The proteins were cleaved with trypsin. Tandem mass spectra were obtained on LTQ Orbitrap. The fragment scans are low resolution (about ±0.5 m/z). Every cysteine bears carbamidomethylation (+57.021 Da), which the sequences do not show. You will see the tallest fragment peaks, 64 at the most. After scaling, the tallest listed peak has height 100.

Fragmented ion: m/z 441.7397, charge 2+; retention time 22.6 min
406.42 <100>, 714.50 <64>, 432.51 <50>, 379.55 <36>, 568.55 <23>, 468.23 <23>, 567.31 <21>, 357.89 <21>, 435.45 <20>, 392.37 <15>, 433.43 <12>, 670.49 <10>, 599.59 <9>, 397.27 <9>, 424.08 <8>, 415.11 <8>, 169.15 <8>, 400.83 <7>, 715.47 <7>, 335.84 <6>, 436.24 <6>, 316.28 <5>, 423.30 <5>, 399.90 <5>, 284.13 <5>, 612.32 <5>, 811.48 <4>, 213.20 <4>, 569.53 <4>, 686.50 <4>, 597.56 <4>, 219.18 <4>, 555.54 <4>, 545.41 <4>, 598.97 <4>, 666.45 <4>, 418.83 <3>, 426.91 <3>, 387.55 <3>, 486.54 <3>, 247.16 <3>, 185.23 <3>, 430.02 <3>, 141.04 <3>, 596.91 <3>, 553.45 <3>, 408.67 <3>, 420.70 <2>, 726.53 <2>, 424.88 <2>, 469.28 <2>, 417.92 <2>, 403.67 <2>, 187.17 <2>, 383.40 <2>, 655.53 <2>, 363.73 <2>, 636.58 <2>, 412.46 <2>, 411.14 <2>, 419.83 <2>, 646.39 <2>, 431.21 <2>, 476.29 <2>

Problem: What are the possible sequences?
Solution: APFVASYK
Assignment confidence: 0.98

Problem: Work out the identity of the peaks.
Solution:
406.42 → y7^2
714.50 → y6
432.51 → parent-H2O^2
468.23 → y4
567.31 → y5
357.89 → y6^2
397.27 → y3
415.11 → b4
169.15 → b2
715.47 → y6 isotope
316.28 → b3
811.48 → y7
469.28 → y4 isotope

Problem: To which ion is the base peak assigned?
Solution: Ion: y7^2. m/z: 406.42. Corresponds to the last 7 residues (PFVASYK), charge 2+.

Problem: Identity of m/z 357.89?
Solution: The signal at m/z 357.89 is annotated y6^2: the last 6 residues (FVASYK), charge 2+.

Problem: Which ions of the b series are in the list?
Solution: b2, b3 and b4.